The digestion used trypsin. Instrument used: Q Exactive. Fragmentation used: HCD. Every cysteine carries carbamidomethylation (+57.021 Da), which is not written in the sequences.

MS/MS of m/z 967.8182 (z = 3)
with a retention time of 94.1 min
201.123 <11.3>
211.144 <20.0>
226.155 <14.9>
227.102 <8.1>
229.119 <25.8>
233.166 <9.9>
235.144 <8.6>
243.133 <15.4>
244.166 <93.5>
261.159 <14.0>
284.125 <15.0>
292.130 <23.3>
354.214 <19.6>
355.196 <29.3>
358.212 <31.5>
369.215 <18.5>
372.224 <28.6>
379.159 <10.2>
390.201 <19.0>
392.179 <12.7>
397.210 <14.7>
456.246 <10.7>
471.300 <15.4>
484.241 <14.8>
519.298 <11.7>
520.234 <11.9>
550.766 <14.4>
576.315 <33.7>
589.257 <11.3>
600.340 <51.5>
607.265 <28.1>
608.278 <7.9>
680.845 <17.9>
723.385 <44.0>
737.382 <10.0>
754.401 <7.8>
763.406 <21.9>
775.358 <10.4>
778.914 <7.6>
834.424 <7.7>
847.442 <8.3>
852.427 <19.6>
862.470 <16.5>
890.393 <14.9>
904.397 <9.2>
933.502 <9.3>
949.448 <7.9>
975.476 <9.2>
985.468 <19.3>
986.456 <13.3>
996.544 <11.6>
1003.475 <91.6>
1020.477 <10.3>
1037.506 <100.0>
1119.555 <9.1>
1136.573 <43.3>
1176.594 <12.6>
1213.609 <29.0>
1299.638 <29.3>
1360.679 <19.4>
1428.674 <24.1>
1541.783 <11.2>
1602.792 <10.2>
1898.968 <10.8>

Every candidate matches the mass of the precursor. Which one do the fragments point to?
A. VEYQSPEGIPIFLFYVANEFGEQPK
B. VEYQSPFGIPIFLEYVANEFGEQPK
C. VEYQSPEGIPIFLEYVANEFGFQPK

C (VEYQSPEGIPIFLEYVANEFGFQPK). In terms of matched b and y ions, the counts are 13 for A, 6 for B and 18 for C.

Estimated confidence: 99%
Annotation: 201.123 = a2, 211.144 = internal-IP, 226.155 = y2-H2O, 227.102 = internal-PE, 229.119 = b2, 233.166 = internal-IF-CO, 243.133 = internal-LE, 244.166 = y2, 261.159 = internal-IF, 284.125 = internal-PEG, 292.130 = internal-YQ, 354.214 = y3-H2O, 355.196 = y3-NH3, 358.212 = internal-PIF, 372.224 = y3, 379.159 = internal-YQS, 390.201 = internal-FLE, 392.179 = b3, 397.210 = internal-PEGI, 471.300 = internal-IPIF, 519.298 = y4, 576.315 = y5, 589.257 = b5-H2O, 600.340 = internal-PIFLE, 723.385 = y6, 763.406 = internal-PIFLEY, 834.424 = y7-H2O, 852.427 = y7, 890.393 = b8, 949.448 = y8-NH3, 975.476 = a9, 985.468 = b9-H2O, 986.456 = b9-NH3, 1003.475 = b9, 1020.477 = y9-NH3, 1037.506 = y9, 1119.555 = y10-NH3, 1136.573 = y10, 1213.609 = b11, 1299.638 = y11, 1360.679 = b12, 1428.674 = y12, 1602.792 = b14, 1898.968 = y16